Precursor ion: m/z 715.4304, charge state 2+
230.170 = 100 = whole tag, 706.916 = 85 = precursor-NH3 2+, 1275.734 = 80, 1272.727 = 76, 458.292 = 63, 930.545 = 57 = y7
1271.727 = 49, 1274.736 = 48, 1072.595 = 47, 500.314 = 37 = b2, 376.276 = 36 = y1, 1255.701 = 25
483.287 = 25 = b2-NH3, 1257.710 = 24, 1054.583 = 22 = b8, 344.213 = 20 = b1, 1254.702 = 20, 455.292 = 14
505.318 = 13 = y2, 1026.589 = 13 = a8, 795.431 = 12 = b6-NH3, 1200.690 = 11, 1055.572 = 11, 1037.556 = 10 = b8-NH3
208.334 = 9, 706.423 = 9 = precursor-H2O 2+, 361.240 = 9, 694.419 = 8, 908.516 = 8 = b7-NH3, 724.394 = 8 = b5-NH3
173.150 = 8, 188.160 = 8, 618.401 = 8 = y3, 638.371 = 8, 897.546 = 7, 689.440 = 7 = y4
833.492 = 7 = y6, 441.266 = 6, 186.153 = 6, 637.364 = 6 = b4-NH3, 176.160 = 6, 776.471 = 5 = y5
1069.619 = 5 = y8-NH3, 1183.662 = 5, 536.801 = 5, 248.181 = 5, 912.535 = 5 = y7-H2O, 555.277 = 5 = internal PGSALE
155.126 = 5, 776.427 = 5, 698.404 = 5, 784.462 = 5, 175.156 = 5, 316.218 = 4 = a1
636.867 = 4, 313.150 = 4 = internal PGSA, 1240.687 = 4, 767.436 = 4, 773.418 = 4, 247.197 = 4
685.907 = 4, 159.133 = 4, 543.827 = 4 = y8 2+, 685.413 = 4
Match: [TMT6plex]-NRPGSALEK[TMT6plex]
P(correct): 99%
Could also be: n/a
Modifications: a TMT 6/10/11-plex tag on the N-terminus and a TMT 6/10/11-plex tag on K9; Theoretical neutral mass: 1428.8455 Da; Mass error: +0.6 ppm; Intensity explained: 46%; Bonds covered: 8 of 8; Order not fixed by the main ion series: none

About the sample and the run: The sample material stems from Homo sapiens. Experimental condition: run type: fraction series; material: cells; fraction: 5. For digestion, trypsin was used. MS2 spectra: HCD, acquired on Q Exactive HF.